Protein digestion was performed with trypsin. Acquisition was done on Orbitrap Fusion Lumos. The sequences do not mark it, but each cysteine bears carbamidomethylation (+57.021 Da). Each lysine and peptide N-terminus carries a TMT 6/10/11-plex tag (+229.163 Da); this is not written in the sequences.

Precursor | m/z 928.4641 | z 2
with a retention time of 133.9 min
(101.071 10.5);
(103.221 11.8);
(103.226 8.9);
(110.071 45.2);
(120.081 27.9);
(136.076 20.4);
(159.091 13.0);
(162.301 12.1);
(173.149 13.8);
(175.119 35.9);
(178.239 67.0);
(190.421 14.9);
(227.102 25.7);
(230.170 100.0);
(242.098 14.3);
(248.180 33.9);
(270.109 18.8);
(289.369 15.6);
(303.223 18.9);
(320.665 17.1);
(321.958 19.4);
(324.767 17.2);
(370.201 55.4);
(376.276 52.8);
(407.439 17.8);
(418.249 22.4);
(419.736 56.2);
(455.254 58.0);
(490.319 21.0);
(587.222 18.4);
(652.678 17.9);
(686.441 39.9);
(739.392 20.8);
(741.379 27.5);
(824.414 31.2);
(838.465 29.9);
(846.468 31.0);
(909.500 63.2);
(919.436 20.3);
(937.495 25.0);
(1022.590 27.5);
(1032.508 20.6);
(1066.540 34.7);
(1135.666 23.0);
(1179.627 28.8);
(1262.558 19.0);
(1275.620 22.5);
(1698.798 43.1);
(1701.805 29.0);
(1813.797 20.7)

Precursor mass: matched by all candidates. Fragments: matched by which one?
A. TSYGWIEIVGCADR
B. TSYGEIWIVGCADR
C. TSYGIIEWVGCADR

Answer: A
b and y ions with a match: 9 for A, 5 for B and 4 for C.

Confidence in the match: confident, 99%
Peak annotations:
136.076 → Y immonium
159.091 → W immonium
175.119 → y1
230.170 → whole tag
303.223 → a1
418.249 → b2
824.414 → b5
909.500 → a6
919.436 → y8
937.495 → b6
1032.508 → y9
1066.540 → b7
1179.627 → b8
1275.620 → y11